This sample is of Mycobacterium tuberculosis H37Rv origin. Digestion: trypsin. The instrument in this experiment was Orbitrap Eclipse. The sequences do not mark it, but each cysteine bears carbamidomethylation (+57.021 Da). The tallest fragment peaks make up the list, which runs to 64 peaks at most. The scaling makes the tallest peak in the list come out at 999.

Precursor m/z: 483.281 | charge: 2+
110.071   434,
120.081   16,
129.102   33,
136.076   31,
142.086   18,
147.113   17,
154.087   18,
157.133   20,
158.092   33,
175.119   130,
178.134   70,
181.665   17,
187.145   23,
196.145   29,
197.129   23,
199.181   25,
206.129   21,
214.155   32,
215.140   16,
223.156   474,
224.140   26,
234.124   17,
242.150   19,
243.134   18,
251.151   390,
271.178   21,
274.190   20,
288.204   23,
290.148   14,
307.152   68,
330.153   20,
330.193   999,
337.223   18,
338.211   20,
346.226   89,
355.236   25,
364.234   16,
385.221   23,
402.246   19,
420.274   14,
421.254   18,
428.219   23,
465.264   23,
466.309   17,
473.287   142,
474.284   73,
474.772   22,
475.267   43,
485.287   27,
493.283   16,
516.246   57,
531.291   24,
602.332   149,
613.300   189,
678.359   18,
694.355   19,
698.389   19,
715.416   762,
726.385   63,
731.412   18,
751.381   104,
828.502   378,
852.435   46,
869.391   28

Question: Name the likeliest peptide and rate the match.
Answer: HLLEANLR (confident, 99%)

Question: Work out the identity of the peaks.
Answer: {"y6": 715.416, "a2": 223.156, "imm H": 110.071, "b2": 251.151, "y7": 828.502, "y5": 602.332, "y4": 473.287, "y1": 175.119, "b3-H2O": 346.226, "b4-H2O": 475.267, "y1-NH3": 158.092, "internal-LEAN": 428.219, "y3-NH3": 385.221, "y2": 288.204, "prec-NH3(2+)": 474.772, "y2-NH3": 271.178, "y3": 402.246, "y6-NH3": 698.389, "b6": 678.359, "internal-LE": 243.134, "b3": 364.234, "internal-LE-CO": 215.140, "b4": 493.283}
Likely co-fragmented peptide: QLLPPEDR [z=2] - b2 242.150, y2 290.148, b3 355.236, y4 516.246, y5 613.300, y6 726.385